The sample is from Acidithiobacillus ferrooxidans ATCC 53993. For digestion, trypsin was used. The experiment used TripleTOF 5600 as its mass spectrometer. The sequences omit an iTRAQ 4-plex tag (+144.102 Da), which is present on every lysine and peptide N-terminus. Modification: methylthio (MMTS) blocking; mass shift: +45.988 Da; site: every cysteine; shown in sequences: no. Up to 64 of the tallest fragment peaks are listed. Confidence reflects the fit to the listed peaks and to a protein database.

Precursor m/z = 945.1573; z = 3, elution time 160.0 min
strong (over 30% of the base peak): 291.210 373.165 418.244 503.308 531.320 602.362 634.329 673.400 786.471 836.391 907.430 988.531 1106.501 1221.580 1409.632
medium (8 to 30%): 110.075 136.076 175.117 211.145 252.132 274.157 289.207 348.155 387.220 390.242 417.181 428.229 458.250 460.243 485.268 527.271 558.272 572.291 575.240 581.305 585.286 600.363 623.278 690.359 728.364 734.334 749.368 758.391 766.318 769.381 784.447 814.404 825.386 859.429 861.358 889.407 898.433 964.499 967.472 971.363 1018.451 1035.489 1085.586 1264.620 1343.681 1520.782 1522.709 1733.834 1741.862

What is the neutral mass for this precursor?
Using (m/z − 1.00728) × 3, the mass is 2832.450 Da.

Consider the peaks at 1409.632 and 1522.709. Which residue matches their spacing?
Gap 113.077: leucine or isoleucine (L/I), residue mass 113.084.

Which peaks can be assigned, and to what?
m/z 673.400: b6
m/z 602.362: b5
m/z 988.531: b9
m/z 418.244: b3
m/z 531.320: b4
m/z 634.329: y5
m/z 1409.632: y13
m/z 786.471: b7
m/z 836.391: y7
m/z 907.430: y8
m/z 175.117: y1
m/z 889.407: y8-H2O
m/z 1035.489: y9
m/z 749.368: y6
m/z 1522.709: y14
m/z 390.242: a3
m/z 1018.451: y9-NH3
m/z 211.145: internal-IP

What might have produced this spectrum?
TTAIAALSDIPIISTDAQASDMTLNR
ID confidence: secure, 99%

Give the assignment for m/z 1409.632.
Ion: y13. m/z: 1409.632. Corresponds to the last 13 residues (STDAQASDMTLNR), charge 1+.

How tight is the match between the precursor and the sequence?
Error -5.6 ppm vs. calculated m/z 945.1626.